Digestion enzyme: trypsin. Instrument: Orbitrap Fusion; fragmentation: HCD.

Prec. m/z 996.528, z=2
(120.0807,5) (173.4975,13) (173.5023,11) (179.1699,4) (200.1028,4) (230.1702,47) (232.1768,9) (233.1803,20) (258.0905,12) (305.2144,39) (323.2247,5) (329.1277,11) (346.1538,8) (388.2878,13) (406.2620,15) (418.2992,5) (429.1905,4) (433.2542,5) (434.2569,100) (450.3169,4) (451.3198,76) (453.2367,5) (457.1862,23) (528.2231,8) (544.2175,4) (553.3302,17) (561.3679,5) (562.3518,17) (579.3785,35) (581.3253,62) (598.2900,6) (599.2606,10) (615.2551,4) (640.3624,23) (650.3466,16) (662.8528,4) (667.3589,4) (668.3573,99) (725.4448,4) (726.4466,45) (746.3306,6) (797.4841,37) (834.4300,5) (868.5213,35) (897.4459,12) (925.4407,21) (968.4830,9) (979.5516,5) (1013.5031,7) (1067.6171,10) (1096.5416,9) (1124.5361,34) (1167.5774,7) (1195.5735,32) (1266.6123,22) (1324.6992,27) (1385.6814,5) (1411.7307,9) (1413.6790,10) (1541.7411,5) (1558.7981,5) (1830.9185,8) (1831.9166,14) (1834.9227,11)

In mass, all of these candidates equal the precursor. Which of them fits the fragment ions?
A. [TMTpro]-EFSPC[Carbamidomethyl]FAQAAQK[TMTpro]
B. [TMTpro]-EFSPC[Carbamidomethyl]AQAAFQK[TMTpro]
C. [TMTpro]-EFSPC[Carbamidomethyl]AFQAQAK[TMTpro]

(B)
How many b and y ions match? 13 for A, 19 for B and 11 for C.

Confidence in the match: 99%
Peaks accounted for: y(1) at 451.3198, y(2) at 579.3785, y(3) at 726.4466, y(4) at 797.4841, y(5) at 868.5213, y(7) at 1067.6171, y(9) at 1324.6992, y(9) 2+ at 662.8528, y(10) at 1411.7307, y(11) at 1558.7981, b(1) at 434.2569, b(2) at 581.3253, b(3) at 668.3573, b(5) at 925.4407, b(7) at 1124.5361, b(8) at 1195.5735, b(9) at 1266.6123, b(10) at 1413.6790, b(11) at 1541.7411, y(2)-H2O at 561.3679, y(2)-NH3 at 562.3518, y(6)-NH3 at 979.5516, b(3)-H2O at 650.3466, a(1) at 406.2620, a(2) at 553.3302, a(3) at 640.3624, a(5) at 897.4459, a(7) at 1096.5416, a(8) at 1167.5774, a(10) at 1385.6814, internal-AQ at 200.1028, internal-PC[Carbamidomethyl] at 258.0905, internal-PC[Carbamidomethyl]A at 329.1277, internal-PC[Carbamidomethyl]AQ at 457.1862, internal-PC[Carbamidomethyl]AQA at 528.2231, internal-PC[Carbamidomethyl]AQAA at 599.2606, F immonium at 120.0807, intact tag at 305.2144